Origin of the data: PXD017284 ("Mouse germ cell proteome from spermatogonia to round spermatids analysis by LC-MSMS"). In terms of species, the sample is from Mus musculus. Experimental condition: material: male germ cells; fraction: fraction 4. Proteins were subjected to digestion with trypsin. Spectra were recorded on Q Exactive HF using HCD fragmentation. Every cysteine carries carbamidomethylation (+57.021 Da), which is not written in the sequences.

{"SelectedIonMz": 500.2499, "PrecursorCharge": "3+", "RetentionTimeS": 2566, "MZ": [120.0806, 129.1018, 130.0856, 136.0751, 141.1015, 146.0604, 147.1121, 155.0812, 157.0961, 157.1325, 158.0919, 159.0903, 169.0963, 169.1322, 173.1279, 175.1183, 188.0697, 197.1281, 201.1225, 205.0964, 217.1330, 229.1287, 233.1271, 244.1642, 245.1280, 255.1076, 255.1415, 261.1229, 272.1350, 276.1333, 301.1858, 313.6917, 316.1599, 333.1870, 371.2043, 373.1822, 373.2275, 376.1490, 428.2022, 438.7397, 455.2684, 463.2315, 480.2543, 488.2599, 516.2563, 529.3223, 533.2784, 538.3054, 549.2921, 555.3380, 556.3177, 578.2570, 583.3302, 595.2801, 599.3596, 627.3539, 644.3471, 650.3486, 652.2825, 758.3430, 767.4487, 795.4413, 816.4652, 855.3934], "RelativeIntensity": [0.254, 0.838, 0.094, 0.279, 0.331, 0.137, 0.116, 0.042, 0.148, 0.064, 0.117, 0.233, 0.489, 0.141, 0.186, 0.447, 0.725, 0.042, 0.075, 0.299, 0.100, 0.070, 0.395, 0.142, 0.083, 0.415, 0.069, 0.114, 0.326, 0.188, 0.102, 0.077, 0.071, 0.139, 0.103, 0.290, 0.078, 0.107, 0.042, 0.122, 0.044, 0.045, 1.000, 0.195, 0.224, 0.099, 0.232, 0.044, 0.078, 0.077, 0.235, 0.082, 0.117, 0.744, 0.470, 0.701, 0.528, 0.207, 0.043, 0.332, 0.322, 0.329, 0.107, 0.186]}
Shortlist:
  DRPFKPYN[Deamidated]FSAR (0.99)
Mods: deamidation on N8
Chemical formula: C69H99N19O19
Calculated monoisotopic mass: 1497.7365 Da
Error: -5.7 ppm
Share of listed intensity explained: 40%
Protein: Phenylalanine--tRNA ligase alpha subunit (Farsa, Q8C0C7)
Protein positions: 204-215
Species: Mus musculus
Observed mass: 1497.728 Da
Stretches of unproven order: D1-R2, P3-F4, S10-A11
Fragment ions:
- imm. F, 120.0806
- imm. Y, 136.0751
- y1-NH3, 158.0919
- y1, 175.1183
- y2-NH3, 229.1287
- b2-NH3, 255.1076
- b2, 272.1350
- y3-NH3, 316.1599
- y3, 333.1870
- b6 2+, 371.2043
- int(PYN[Deamidated]), 376.1490
- y7 2+, 428.2022
- y4-NH3, 463.2315
- y4, 480.2543
- a4, 488.2599
- b4, 516.2563
- int(RPFK), 529.3223
- y5-NH3, 578.2570
- y5, 595.2801
- b5, 644.3471
- y6, 758.3430
- y7, 855.3934